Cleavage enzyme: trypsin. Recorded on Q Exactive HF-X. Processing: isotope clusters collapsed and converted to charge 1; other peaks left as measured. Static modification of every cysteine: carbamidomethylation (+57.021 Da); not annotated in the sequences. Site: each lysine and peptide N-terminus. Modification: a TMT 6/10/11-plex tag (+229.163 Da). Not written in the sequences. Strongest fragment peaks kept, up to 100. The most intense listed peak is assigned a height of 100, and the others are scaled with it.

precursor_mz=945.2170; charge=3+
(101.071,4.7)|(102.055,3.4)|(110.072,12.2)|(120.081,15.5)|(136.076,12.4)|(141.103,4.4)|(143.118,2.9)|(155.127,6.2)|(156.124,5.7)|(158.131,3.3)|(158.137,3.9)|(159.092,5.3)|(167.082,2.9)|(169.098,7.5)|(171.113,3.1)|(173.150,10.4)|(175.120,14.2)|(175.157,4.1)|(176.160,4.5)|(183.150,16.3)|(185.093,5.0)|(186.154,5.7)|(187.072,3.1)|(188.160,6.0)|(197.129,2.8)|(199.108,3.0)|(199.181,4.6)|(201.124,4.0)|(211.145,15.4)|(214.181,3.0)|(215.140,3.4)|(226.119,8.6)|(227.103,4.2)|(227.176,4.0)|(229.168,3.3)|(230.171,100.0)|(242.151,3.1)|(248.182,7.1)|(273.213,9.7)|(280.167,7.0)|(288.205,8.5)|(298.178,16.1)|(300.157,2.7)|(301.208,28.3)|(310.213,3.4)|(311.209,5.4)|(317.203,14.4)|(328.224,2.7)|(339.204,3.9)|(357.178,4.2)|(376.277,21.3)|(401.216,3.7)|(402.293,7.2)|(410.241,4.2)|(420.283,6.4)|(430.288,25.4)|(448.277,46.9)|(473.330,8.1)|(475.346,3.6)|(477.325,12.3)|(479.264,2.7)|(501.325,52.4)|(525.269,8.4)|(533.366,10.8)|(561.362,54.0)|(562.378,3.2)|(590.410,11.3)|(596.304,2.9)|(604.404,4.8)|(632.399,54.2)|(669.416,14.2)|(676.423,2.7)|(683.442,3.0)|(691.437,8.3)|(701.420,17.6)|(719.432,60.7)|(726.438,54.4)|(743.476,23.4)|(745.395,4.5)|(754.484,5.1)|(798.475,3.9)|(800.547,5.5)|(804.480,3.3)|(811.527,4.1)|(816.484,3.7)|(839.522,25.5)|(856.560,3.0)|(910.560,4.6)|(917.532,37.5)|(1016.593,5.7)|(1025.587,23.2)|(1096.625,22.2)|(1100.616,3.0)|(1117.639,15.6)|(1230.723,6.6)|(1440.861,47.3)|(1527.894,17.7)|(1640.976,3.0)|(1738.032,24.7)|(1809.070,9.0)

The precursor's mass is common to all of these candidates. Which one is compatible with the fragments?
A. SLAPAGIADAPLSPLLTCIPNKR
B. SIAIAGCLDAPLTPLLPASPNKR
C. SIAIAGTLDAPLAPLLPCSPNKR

Chosen: A (SLAPAGIADAPLSPLLTCIPNKR).

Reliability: 99%
Annotation:
tag ion 230.17
b6 726.44
b3 501.33
y10 1440.86
b7 839.52
b2 430.29
y13 1738.03
y4 743.48
b9 1025.59
b10 1096.63
y11 1527.89
internal PLS 298.18
y7 1117.64
b1 317.20
y1 175.12
b5 669.42
y14 1809.07
internal PAG 226.12
internal PAGIAD 525.27
a3 473.33
a2 402.29
internal PLS-H2O 280.17
y8 1230.72
y6 1016.59
b8 910.56
internal PAGIA 410.24
internal GIAD 357.18
a7 811.53
internal PAGI 339.20
internal LLT-H2O 310.21
internal AGI 242.15
y12 1640.98
y5 856.56
y7-NH3 1100.62
internal LLT 328.22
internal IAD 300.16